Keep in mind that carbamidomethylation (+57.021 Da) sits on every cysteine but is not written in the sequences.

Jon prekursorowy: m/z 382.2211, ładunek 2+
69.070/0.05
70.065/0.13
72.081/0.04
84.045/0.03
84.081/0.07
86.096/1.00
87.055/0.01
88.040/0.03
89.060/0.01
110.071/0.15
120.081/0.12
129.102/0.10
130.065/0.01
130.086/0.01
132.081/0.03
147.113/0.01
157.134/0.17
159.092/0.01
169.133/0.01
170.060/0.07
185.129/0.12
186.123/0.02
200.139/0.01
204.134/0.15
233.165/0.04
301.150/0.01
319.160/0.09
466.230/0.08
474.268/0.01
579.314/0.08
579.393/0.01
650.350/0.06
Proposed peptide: IALFDGK (firm)
Mods: none | Mass error: +0.1 ppm | Intensity explained: 77% | Bonds covered: 6 of 6 | From protein: DNA polymerase I (polA, P56105) | Protein positions: 152-158 | Precursor neutral mass: 762.428 Da | Order not shown by the fragments: none
Peak annotations: 84.081 is imm(K-NH3) | 86.096 is imm(L/I) | 88.040 is imm(D) | 120.081 is imm(F) | 129.102 is y1-H2O | 130.086 is y1-NH3 | 147.113 is y1 | 157.134 is a2 | 185.129 is b2 | 186.123 is y2-H2O | 204.134 is y2 | 301.150 is y3-H2O | 319.160 is y3 | 466.230 is y4 | 579.314 is y5 | 650.350 is y6

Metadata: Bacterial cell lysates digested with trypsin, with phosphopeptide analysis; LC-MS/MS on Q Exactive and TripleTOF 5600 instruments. Sample details: organism: Helicobacter pylori. Protease for the digest: trypsin.